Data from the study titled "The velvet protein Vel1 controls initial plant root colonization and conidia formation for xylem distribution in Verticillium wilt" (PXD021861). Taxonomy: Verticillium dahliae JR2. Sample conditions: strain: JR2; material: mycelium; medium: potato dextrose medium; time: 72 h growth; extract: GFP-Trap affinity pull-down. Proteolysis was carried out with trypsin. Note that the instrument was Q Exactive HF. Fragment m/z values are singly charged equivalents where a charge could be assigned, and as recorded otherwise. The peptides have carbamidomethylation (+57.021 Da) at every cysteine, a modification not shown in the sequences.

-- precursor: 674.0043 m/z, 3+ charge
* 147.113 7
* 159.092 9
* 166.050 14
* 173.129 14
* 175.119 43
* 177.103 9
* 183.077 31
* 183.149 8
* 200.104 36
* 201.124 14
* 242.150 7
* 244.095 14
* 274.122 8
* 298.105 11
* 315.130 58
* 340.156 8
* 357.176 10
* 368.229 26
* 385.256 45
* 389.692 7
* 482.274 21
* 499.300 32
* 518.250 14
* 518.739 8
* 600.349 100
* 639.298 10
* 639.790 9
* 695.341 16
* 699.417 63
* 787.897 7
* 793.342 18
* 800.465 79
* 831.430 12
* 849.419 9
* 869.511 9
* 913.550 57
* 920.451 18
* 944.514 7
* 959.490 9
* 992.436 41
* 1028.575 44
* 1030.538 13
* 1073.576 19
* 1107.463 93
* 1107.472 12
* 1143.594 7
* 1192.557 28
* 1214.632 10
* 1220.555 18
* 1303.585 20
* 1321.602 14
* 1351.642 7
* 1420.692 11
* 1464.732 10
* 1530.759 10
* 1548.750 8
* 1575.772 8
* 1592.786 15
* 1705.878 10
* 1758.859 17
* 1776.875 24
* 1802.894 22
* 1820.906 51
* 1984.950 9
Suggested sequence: unknown
Precursor neutral mass: 2018.991 Da